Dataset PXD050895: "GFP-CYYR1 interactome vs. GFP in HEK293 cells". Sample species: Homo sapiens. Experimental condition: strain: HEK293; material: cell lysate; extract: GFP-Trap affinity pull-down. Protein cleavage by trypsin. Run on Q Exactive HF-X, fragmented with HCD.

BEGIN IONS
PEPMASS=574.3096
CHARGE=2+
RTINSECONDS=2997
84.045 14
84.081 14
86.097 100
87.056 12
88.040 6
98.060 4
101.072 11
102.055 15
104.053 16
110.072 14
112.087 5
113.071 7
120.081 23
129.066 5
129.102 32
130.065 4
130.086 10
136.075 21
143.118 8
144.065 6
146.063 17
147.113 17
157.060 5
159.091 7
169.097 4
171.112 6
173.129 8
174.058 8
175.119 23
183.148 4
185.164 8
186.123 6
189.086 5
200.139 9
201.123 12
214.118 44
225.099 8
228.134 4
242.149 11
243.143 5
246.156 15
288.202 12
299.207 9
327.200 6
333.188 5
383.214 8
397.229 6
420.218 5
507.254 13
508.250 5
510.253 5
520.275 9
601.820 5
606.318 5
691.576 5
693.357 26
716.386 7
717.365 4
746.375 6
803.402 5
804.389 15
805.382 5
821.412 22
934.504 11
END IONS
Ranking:
1. GGVIQSVSSWK: secure
PTMs: none
Theoretical neutral mass: 1146.6033 Da
Error: +1.2 ppm
Bond coverage: 8 of 10
Protein's organism: Homo sapiens
Order not fixed by the main ion series: G1-V3
Fragment assignments:
147.113: y1
333.188: y2
420.218: y3
507.254: y4
606.318: y5
693.357: y6
821.412: y7
934.504: y8
214.118: b3
327.200: b4
129.102: y1-H2O
130.086: y1-NH3
803.402: y7-H2O
804.389: y7-NH3
87.056: a2
186.123: a3
299.207: a4
242.149: internal-IQ
84.045: immonium Q-NH3
84.081: immonium K-NH3
86.097: immonium L/I
101.072: immonium Q
159.091: immonium W